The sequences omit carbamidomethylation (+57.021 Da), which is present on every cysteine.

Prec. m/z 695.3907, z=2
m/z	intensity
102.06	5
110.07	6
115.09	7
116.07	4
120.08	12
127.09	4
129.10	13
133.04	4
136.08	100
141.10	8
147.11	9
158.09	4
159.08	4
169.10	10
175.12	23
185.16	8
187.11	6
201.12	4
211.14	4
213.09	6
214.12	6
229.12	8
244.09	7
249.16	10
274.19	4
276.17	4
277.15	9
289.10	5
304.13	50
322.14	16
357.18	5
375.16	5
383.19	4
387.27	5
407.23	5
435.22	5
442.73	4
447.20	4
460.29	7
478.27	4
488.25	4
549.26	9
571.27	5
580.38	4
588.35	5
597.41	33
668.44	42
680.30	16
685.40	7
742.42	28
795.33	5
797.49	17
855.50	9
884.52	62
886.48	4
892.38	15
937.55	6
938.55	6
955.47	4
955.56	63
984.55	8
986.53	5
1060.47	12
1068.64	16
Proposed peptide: GTYLASEAPILVR (confidence 99%)
Modified residues: none; Matched intensity: 65%; From protein: Large ribosomal subunit protein uL24m (mrpl24, A0A8P4GII8); Observed mass: 1388.767 Da
Ions assigned:
immonium Y	136.08
y(9)	955.56
y(8)	884.52
b(3)-H2O	304.13
y(6)	668.44
y(5)	597.41
y(1)	175.12
y(7)	797.49
b(3)	322.14
y(10)	1068.64
internal-YL-CO	249.16
internal-AP	169.10
internal-YL	277.15
internal-AP-CO	141.10
y(9)-H2O M+1	938.55
y(9)-H2O	937.55
b(4)	435.22
a(4)	407.23
y(3)	387.27
immonium E	102.06
b(5)-H2O	488.25
y(2)	274.19
internal-PI	211.14
b(2)	159.08
y(1)-NH3	158.09
y(5)-NH3	580.38

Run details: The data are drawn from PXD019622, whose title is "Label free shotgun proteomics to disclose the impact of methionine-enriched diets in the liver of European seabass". The sample derives from Dicentrarchus labrax. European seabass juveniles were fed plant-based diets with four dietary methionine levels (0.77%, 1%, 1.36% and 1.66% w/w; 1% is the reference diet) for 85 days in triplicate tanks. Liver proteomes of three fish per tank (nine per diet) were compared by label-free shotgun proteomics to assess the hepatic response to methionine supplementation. Proteins were subjected to digestion with trypsin. MS used: Q Exactive.